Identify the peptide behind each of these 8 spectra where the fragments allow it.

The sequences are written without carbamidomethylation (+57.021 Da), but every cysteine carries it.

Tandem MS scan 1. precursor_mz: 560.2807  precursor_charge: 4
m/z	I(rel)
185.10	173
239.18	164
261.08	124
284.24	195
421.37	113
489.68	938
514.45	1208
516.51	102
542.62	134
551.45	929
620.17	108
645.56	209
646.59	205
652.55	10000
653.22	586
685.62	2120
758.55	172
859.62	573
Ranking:
1. ALVPSGASTGEHEAVELRDGDK [0.60]
Peak labels:
652.55  y19+++
685.62  y20+++
185.10  b2
284.24  b3
645.56  b14-H2O++

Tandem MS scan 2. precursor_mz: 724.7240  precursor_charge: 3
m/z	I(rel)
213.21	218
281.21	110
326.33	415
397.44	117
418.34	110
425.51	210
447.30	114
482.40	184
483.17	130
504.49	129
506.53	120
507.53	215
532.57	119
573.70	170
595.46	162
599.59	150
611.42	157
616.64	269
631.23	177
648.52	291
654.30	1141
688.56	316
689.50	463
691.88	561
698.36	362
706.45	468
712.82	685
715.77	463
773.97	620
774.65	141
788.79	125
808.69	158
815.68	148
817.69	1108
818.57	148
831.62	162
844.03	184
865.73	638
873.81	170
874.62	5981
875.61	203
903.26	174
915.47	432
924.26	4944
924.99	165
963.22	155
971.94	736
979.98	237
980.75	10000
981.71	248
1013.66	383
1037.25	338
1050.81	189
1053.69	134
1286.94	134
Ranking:
1. VILVNSNPATIMTDKEIADK [0.90]
PTMs: none
Calculated monoisotopic mass: 2171.1508 Da
Peak labels:
773.97  y14++
817.69  y15++
874.62  y16++
924.26  y17++
616.64  y17+++
980.75  y18++
654.30  y18+++
1037.25  y19++
691.88  y19+++
213.21  b2
326.33  b3
425.51  b4
1013.66  b19++

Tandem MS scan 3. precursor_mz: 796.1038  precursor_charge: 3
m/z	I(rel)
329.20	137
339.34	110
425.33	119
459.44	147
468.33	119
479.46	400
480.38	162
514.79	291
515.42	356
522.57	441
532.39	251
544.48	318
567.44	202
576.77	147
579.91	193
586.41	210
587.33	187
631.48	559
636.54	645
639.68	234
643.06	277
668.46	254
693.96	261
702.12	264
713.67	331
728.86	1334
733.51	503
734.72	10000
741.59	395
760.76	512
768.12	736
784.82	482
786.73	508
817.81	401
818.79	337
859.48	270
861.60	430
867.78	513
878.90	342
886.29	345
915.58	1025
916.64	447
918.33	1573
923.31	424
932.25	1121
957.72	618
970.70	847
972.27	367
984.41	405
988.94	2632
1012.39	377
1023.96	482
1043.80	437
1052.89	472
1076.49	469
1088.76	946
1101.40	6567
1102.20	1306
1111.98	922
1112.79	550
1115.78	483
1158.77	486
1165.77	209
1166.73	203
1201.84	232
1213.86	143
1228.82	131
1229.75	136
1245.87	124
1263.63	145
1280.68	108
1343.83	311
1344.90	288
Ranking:
1. GKPQIEVTFDIDKNGIVNVTAK [0.99]
PTMs: none
Calculated monoisotopic mass: 2385.2904 Da
Peak labels:
532.39  y5
631.48  y6
915.58  y9
1158.77  y11
693.96  y13++
867.78  y16++
932.25  y17++
988.94  y18++
1052.89  y19++
1101.40  y20++
734.72  y20+++
1115.78  b10
1228.82  b11
1343.83  b12
515.42  y5-NH3
1111.98  b21-H2O++
728.86  y20-H2O+++ or y20-NH3+++
916.64  y9 M+1
1344.90  b12 M+1

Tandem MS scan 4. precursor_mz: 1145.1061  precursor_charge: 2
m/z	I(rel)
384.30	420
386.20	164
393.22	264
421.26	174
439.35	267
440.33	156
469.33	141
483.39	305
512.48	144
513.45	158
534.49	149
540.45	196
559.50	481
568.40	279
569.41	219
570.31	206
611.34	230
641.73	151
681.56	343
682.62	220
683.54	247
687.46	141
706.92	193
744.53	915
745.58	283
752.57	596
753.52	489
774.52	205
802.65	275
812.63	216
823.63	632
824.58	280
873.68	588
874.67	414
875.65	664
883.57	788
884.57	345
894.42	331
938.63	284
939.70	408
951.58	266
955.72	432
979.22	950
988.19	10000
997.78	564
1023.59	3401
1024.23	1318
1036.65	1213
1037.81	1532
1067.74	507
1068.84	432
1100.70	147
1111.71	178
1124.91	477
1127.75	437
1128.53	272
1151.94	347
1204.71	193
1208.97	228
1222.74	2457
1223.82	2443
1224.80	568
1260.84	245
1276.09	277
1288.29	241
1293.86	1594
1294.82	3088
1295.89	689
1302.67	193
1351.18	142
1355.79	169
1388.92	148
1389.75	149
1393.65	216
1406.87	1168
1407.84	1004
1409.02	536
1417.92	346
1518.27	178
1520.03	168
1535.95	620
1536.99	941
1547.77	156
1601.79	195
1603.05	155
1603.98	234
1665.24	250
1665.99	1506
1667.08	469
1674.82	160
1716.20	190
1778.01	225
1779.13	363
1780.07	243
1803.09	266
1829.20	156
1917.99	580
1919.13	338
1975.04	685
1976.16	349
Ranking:
1. MIAPVLEELAADYEGKADILK [0.99]
PTMs: none
Calculated monoisotopic mass: 2288.1974 Da
Peak labels:
559.50  y5
744.53  y7
873.68  y8
1036.65  y9
1222.74  y11
1293.86  y12
1406.87  y13
1535.95  y14
1778.01  y16
883.57  b8
1067.74  b10
1204.71  y11-H2O
745.58  y7 M+1
874.67  y8 M+1
884.57  b8 M+1
1068.84  b10 M+1
1407.84  y13 M+1

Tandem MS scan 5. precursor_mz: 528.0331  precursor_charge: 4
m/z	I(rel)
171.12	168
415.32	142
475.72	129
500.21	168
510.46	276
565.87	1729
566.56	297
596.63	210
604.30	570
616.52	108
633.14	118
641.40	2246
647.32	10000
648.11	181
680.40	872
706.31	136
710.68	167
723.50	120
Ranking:
1. AVEDFKDLEIILFGDEKK [0.90]
PTMs: none
Calculated monoisotopic mass: 2108.1041 Da
Peak labels:
596.63  y10++
565.87  y14+++
604.30  y15+++
647.32  y16+++
680.40  y17+++
641.40  y16-H2O+++

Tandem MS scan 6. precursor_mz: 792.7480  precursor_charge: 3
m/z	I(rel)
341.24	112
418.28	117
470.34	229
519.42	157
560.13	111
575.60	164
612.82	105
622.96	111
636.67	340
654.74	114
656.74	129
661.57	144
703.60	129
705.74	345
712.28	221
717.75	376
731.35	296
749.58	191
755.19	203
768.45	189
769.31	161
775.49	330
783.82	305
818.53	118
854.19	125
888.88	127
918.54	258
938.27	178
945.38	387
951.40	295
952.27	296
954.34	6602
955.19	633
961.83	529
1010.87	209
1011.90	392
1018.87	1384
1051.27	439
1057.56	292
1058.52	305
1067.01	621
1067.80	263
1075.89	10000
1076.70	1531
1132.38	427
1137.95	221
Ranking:
1. IINEPTAAALAYGLDKTDKDEK [0.90]
PTMs: none
Calculated monoisotopic mass: 2375.2220 Da
Peak labels:
783.82  y14++
954.34  y18++
1018.87  y19++
1075.89  y20++
1132.38  y21++
755.19  y21+++
470.34  b4
1051.27  b20++

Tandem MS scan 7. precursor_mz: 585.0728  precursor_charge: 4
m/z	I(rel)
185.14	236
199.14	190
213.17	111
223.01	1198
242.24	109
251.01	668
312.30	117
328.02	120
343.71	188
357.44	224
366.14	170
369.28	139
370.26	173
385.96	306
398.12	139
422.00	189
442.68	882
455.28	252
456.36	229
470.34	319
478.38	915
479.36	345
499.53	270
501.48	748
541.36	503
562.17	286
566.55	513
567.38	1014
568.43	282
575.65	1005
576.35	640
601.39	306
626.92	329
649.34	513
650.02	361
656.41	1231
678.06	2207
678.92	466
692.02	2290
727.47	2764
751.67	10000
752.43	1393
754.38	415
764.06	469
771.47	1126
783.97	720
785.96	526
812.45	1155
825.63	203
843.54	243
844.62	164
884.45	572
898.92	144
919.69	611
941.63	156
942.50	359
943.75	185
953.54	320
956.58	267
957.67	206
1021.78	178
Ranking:
1. HYWNIGIAADTDRGLLVPVVK [0.99]
PTMs: none
Calculated monoisotopic mass: 2336.2641 Da
Peak labels:
541.36  y5
656.41  y12++
692.02  y13++
727.47  y14++
783.97  y15++
812.45  y16++
601.39  b4
771.47  b6
884.45  b7
442.68  b7++
478.38  b8++
785.96  b14++
754.38  b6-NH3

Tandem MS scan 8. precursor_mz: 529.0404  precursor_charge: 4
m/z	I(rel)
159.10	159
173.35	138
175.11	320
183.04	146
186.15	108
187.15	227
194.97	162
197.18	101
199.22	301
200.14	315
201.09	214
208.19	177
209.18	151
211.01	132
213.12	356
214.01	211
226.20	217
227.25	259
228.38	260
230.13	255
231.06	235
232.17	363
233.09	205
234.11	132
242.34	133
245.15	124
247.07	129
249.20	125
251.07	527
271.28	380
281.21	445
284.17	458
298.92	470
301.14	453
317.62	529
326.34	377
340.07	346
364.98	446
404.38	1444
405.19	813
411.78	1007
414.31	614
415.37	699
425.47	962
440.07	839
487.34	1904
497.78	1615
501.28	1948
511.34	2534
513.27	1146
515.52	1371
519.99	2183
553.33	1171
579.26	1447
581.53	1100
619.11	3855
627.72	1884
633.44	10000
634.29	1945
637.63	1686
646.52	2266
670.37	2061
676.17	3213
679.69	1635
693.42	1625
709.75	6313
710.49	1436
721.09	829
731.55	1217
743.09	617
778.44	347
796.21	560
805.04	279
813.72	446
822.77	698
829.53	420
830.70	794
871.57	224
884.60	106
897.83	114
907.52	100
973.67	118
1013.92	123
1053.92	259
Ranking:
1. RLNLPDLPTTTIGSFPQSR [0.90]
PTMs: none
Calculated monoisotopic mass: 2112.1328 Da
Peak labels:
487.34  y4
778.44  y7
646.52  y12++
709.75  b6
822.77  b7
411.78  b7++
637.63  y12-H2O++
731.55  b14-H2O++

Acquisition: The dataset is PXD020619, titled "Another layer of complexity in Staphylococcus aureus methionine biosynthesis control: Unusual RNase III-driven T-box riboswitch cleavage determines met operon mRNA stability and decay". Origin (species): Staphylococcus aureus subsp. aureus str. Newman. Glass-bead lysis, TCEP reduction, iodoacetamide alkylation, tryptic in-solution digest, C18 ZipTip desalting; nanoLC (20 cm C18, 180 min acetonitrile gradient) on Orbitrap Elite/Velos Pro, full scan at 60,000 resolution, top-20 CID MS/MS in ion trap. Protease for the digest: trypsin. Low-resolution MS/MS; allow 0.5 m/z on fragment masses.